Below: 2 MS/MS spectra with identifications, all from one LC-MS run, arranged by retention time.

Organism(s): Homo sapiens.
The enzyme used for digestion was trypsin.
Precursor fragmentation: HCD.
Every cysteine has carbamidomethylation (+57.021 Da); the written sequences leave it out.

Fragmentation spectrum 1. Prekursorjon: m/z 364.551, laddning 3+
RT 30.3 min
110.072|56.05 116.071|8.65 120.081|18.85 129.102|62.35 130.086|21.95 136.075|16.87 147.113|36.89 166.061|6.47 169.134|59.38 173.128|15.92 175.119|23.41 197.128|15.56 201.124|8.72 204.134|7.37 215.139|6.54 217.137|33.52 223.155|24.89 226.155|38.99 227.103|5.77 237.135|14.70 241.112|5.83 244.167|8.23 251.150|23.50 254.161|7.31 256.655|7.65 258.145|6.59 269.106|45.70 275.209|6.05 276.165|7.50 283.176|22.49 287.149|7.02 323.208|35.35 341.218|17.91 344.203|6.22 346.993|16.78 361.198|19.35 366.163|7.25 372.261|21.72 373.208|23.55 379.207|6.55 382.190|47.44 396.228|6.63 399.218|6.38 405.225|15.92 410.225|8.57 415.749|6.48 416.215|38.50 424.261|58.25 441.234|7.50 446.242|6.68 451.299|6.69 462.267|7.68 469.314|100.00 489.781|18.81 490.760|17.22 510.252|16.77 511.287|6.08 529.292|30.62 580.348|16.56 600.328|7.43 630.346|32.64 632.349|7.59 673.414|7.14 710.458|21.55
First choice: LMHIQPPKK [very strong]
Formula: C50H86N14O11S | Share of listed intensity explained: 46% | Source protein: Mediator of RNA polymerase II transcription subunit 19 (MED19, A0JLT2)
Assignments: 469.31 is y4, 129.10 is y1-H2O, 424.26 is y7^2+, 110.07 is imm H, 382.19 is b3, 147.11 is y1, 323.21 is int(PPK), 217.14 is a2, 283.18 is y7^3+, 130.09 is y1-NH3, 372.26 is y3, 710.46 is y6, 489.78 is y8^2+, 510.25 is int(MHIQ), 580.35 is y5-NH3, 451.30 is y4-H2O, 379.21 is int(HIQ), 415.75 is y7-NH3^2+, 275.21 is y2

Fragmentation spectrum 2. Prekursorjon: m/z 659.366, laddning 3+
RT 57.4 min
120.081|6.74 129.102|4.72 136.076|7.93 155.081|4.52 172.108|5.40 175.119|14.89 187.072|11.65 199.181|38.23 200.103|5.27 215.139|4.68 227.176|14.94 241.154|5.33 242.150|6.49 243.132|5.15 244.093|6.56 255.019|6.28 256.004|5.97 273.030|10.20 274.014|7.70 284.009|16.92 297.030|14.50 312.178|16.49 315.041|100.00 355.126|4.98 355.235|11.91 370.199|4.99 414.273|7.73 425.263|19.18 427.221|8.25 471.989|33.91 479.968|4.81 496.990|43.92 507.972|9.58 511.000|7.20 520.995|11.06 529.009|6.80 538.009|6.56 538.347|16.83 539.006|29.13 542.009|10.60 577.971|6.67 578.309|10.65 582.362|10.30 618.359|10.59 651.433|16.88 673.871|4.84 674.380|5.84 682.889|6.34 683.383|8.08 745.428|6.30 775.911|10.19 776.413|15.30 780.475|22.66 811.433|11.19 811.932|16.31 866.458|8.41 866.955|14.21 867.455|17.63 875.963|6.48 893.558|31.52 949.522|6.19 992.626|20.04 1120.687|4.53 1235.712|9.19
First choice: LLQAGEEN[Deamidated]QVLELLIHR [strong]; LLQAGEENQ[Deamidated]VLELLIHR [very weak]
These differ only in where the modification sits.
Formula: C87H146N24O28 | Share of listed intensity explained: 41% | Source protein: Mediator of RNA polymerase II transcription subunit 4 (MED4, Q9NPJ6)
Assignments (first sequence): 199.18 is a2, 893.56 is y7, 780.48 is y6, 992.63 is y8, 425.26 is y3, 867.46 is y15-NH3^2+ isotope, 651.43 is y5, 538.35 is y4, 312.18 is y2, 811.93 is y14^2+ isotope, 776.41 is y13^2+ isotope, 227.18 is b2, 175.12 is y1, 866.96 is y15-NH3^2+, 355.24 is b3, 811.43 is y14^2+, 618.36 is y10^2+, 775.91 is y13^2+, 1235.71 is y10, 866.46 is y15-H2O^2+, 673.87 is y11-H2O^2+, 1120.69 is y9